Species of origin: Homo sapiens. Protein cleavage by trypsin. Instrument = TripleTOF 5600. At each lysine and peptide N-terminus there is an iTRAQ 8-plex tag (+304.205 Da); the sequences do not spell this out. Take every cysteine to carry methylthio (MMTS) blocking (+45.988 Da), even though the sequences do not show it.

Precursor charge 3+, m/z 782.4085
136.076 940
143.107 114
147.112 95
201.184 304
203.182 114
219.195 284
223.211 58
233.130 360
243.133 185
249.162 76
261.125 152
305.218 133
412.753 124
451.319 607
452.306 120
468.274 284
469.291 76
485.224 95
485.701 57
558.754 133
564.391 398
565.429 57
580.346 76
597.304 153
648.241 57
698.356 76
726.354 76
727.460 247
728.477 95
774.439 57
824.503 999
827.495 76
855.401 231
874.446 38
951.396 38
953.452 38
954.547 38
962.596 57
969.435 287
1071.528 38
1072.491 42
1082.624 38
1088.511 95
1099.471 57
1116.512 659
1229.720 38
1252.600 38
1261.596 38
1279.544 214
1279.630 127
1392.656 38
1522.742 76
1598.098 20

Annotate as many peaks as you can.
824.503 -> y4, 136.076 -> imm Y, 1116.512 -> b6, 451.319 -> y1, 969.435 -> b5, 468.274 -> b1, 727.460 -> y3, 855.401 -> b4, 243.133 -> internal LE, 1088.511 -> a6, 698.356 -> a3, 726.354 -> b3, 1099.471 -> b6-17, 1229.720 -> y7, 1392.656 -> b8

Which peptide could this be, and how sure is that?
YEEENFYLEPYLK
Probability: 0.99

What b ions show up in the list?
b1, b3, b4, b5, b6 and b8.